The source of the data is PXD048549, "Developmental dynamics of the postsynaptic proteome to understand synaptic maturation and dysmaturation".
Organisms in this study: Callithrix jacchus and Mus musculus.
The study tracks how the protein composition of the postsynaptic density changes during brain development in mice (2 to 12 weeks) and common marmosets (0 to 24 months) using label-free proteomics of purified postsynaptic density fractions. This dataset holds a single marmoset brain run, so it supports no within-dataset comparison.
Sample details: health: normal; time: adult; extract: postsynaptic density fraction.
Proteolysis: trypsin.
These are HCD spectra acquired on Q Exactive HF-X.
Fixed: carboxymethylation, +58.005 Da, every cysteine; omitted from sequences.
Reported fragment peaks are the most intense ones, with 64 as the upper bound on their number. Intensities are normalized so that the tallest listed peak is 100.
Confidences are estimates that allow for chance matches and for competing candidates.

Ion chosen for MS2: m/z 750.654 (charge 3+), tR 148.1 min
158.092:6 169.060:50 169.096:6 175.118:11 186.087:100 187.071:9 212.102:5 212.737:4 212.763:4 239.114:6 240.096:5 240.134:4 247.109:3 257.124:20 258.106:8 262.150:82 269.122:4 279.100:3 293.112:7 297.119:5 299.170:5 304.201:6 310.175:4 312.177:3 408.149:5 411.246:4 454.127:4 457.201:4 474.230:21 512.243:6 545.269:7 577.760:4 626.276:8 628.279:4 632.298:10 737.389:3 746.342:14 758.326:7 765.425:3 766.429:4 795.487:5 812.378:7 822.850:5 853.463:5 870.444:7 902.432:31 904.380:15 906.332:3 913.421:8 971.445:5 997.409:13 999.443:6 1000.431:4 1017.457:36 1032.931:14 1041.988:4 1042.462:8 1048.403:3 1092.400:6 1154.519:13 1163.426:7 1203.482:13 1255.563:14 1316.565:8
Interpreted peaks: 158.092 is a2, 169.060 is b2-NH3, 169.096 is internal AP, 175.118 is y1, 186.087 is b2, 187.071 is internal GE, 239.114 is b3-H2O, 240.096 is b3-NH3, 257.124 is b3, 258.106 is internal AGE, 262.150 is y2, 293.112 is internal EY, 297.119 is b4-NH3, 454.127 is internal YEC, 457.201 is y4-NH3, 474.230 is y4, 545.269 is y5, 577.760 is y11²⁺, 628.279 is y12²⁺, 632.298 is y6, 746.342 is y7, 758.326 is y14²⁺, 822.850 is y15²⁺, 902.432 is y9, 904.380 is y16²⁺, 997.409 is y18²⁺, 999.443 is y10-H2O, 1000.431 is y10-NH3, 1017.457 is y10, 1032.931 is y19²⁺, 1154.519 is y11, 1255.563 is y12
Peptide call: GQAGEYECVTHN[+0.9840]GVNSAPDSR - 99%
Formula: C90H136N28O38S; Share of listed intensity explained: 76%; Bonds covered: 15 of 20; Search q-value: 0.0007; Measured neutral mass: 2248.940 Da; Residues the ladder does not order: G1-Q2, G4-E5, C8-V9, G13-V14, P18-D19